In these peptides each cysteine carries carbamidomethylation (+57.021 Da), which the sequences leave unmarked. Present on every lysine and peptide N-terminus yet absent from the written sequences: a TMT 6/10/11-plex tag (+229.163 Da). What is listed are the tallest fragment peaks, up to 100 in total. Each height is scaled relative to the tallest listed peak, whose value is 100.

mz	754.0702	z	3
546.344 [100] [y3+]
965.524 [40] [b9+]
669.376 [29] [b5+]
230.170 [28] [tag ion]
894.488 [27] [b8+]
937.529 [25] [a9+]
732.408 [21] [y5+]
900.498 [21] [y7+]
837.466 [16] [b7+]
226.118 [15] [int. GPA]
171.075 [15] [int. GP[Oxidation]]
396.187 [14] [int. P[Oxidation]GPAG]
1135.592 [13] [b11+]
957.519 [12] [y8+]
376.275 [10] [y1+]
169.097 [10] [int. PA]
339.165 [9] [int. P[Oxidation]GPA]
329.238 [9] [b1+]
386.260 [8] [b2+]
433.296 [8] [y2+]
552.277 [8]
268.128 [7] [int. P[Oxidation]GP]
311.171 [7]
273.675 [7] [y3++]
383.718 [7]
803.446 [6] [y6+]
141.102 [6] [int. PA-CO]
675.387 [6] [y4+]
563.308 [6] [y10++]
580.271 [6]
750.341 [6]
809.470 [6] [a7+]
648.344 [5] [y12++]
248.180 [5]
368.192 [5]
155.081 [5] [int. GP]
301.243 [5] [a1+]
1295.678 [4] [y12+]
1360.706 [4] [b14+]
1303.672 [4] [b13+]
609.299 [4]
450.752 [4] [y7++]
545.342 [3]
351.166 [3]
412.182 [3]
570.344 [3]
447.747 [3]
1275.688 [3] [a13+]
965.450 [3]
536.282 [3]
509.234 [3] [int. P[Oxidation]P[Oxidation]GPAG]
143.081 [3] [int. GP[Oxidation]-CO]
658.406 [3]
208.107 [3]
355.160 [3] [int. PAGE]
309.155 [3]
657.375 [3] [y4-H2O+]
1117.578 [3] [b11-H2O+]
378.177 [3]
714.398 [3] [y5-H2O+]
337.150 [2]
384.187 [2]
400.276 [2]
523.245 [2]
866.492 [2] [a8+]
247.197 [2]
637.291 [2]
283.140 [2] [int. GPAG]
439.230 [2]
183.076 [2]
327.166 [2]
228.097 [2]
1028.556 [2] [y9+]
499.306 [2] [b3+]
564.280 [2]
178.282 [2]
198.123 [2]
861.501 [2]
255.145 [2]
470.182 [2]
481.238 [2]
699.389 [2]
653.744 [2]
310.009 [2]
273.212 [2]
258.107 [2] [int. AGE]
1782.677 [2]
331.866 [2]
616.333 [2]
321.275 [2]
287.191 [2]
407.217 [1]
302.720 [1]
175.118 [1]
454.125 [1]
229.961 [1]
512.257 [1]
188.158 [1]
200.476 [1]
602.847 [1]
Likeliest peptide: VGP[Oxidation]P[Oxidation]GPAGAP[Oxidation]GPAGPAGEP[Oxidation]GK - 0.75

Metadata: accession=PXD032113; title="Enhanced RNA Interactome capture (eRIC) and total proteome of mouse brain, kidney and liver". Taxon: Mus musculus. Sample conditions: strain: C57BL/6J; genotype: wild type. Protease for the digest: trypsin. The instrument in this experiment was Orbitrap Fusion Lumos.